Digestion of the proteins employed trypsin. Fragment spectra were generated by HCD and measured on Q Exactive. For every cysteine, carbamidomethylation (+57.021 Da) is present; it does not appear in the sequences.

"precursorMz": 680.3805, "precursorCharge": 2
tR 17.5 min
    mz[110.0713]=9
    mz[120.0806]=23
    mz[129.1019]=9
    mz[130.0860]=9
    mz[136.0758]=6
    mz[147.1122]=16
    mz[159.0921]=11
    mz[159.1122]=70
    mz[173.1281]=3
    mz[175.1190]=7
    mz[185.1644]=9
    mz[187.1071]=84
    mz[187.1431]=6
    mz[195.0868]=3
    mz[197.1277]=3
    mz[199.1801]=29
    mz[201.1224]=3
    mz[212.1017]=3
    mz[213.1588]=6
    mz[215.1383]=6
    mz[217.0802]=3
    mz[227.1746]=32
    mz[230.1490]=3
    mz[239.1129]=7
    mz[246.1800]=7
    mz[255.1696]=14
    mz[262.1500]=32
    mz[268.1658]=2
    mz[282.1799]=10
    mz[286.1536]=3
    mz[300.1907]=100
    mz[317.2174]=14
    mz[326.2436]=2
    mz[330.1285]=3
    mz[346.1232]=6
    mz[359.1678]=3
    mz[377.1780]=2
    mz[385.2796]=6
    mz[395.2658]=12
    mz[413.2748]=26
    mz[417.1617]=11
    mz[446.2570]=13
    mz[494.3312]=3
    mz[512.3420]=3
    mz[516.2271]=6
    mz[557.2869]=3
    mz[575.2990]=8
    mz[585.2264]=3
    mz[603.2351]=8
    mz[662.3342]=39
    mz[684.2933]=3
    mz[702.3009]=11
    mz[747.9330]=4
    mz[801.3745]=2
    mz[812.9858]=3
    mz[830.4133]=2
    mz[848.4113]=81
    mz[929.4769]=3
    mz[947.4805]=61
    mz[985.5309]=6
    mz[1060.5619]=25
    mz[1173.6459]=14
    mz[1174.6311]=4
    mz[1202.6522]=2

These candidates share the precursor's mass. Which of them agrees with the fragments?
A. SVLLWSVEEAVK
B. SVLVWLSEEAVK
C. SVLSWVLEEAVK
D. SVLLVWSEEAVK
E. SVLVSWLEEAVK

Choose D, SVLLVWSEEAVK.

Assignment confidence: secure
Fragment ions:
- y1, 147.11
- y2, 246.18
- y3, 317.22
- y4, 446.26
- y5, 575.30
- y6, 662.33
- y7, 848.41
- y8, 947.48
- y9, 1060.56
- y10, 1173.65
- b2, 187.11
- b3, 300.19
- b4, 413.27
- b5, 512.34
- y1-H2O, 129.10
- y1-NH3, 130.09
- y5-H2O, 557.29
- y8-H2O, 929.48
- b3-H2O, 282.18
- b4-H2O, 395.27
- b5-H2O, 494.33
- a2, 159.11
- a4, 385.28
- int(VL-CO), 185.16
- int(LL-CO), 199.18
- int(VL), 213.16
- int(SE), 217.08
- int(LL), 227.17
- int(VW), 286.15
- int(VLL), 326.24
- int(EEA), 330.13
- int(SEE), 346.12
- int(SEEA), 417.16
- immonium W, 159.09